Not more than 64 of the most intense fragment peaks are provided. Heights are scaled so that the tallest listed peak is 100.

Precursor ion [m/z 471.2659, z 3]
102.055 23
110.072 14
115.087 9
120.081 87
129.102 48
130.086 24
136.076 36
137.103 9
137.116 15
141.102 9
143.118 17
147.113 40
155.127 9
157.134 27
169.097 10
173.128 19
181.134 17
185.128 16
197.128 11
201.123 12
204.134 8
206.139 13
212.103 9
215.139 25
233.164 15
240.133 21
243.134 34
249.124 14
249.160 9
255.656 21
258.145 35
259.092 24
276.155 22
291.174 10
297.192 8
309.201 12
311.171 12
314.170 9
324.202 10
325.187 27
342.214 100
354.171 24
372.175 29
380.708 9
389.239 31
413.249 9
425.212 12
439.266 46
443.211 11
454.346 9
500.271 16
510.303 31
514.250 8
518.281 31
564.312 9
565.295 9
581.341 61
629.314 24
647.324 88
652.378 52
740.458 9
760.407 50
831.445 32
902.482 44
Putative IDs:
1) KVNPAAALEELEK (confidence 99%)
Chemical formula: C62H106N16O21
Matched intensity: 73%
Source protein: U3 small nucleolar RNA-associated protein 14 homolog A (UTP14A, Q9BVJ6)
Neutral mass: 1410.776 Da
Order taken from the database: K1-N3
Peak identities:
| m/z | ion |
|---|---|
| 342.214 | b3 |
| 647.324 | y5 |
| 581.341 | b6 |
| 652.378 | b7 |
| 760.407 | y6 |
| 129.102 | y1-H2O |
| 439.266 | b4 |
| 902.482 | y8 |
| 147.113 | y1 |
| 258.145 | y2-H2O |
| 243.134 | internal-LE |
| 831.445 | y7 |
| 510.303 | b5 |
| 389.239 | y3 |
| 518.281 | y4 |
| 372.175 | internal-LEE |
| 325.187 | b3-NH3 |
| 157.134 | internal-AL-CO |
| 215.139 | internal-LE-CO |
| 130.086 | y1-NH3 |
| 259.092 | internal-EE |
| 629.314 | y5-H2O |
| 102.055 | imm E |
| 276.155 | y2 |
| 240.133 | internal-PAA |
| 255.656 | b5^2 |
| 185.128 | internal-AL |
| 500.271 | y4-H2O |
| 311.171 | internal-VNP |
| 443.211 | internal-ALEE |
| 169.097 | internal-PA |
| 324.202 | b3-H2O |
| 291.174 | b6^2 |
| 141.102 | internal-PA-CO |
| 212.103 | internal-NP |
| 314.170 | internal-ALE |
| 380.708 | y6^2 |
| 564.312 | b6-NH3 |

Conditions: The sample comes from Homo sapiens. Protease for the digest: trypsin. Spectra were acquired by HCD fragmentation.